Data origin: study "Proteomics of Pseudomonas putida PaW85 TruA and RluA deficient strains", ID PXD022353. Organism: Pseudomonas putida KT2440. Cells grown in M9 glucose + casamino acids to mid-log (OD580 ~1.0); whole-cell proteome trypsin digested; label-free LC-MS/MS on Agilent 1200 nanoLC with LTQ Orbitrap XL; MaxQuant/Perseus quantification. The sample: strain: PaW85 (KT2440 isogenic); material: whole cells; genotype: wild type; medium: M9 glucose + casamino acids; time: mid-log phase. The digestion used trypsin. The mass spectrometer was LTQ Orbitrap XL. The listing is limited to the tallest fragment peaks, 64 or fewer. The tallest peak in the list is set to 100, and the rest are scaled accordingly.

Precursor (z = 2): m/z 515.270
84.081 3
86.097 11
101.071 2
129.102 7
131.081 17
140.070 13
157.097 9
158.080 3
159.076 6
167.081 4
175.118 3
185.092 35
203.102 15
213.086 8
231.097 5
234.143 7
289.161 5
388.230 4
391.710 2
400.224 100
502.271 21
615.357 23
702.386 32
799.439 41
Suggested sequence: ETPSLNVNR
Assignment confidence: 99%
Chemical formula: C42H72N14O16 | Share of listed intensity explained: 85% | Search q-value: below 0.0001 | Source protein: N(4)-bis(aminopropyl)spermidine synthase C-terminal domain-containing protein (PP_5395, Q88BY9) | Species: Pseudomonas putida
Fragment assignments:
84.081 3 none
86.097 11 imm L/I
101.071 2 none
129.102 7 none
131.081 17 none
140.070 13 none
157.097 9 int PS-28
158.080 3 none
159.076 6 none
167.081 4 int PS-18
175.118 3 y1
185.092 35 int PS
203.102 15 a2
213.086 8 b2-18
231.097 5 b2
234.143 7 none
289.161 5 y2
388.230 4 y3
391.710 2 y7-17^2+
400.224 100 y7^2+
502.271 21 y4
615.357 23 y5
702.386 32 y6
799.439 41 y7